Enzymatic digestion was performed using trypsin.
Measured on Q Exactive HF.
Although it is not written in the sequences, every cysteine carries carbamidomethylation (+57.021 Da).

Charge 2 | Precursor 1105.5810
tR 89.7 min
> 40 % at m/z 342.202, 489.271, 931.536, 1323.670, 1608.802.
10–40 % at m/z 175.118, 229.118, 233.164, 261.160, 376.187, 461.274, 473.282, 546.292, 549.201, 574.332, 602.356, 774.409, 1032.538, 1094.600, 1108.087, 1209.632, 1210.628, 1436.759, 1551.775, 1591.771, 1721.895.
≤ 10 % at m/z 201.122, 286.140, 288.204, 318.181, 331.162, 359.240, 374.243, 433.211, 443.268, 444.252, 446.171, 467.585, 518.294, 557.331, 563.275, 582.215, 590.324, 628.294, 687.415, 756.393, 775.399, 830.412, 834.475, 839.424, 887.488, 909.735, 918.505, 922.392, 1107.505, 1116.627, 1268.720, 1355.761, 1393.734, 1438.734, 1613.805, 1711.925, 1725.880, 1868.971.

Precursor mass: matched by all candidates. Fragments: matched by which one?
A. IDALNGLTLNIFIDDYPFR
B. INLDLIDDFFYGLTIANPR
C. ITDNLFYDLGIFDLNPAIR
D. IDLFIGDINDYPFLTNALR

Final answer: D, IDLFIGDINDYPFLTNALR. Series b and y, matched ions: 2 for A, 1 for B, 3 for C and 22 for D.

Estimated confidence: 0.99
Peak assignments: y1 (175.118), a2 (201.122), b2 (229.118), int LF-28 (233.164), int LF (261.160), int IGD (286.140), y2 (288.204), int FIG (318.181), b3 (342.202), y3 (359.240), int LFI (374.243), int DLF (376.187), int FIGD (433.211), a4 (461.274), y4 (473.282), b4 (489.271), y5 (574.332), b5 (602.356), y6 (687.415), b7-18 (756.393), b7 (774.409), y7 (834.475), b8 (887.488), y8 (931.536), y9 (1094.600), y10 (1209.632), y10 13C (1210.628), y11 (1323.670), y12 (1436.759), y13 (1551.775), y14-17 (1591.771), y14 (1608.802), y15 (1721.895), y16 (1868.971)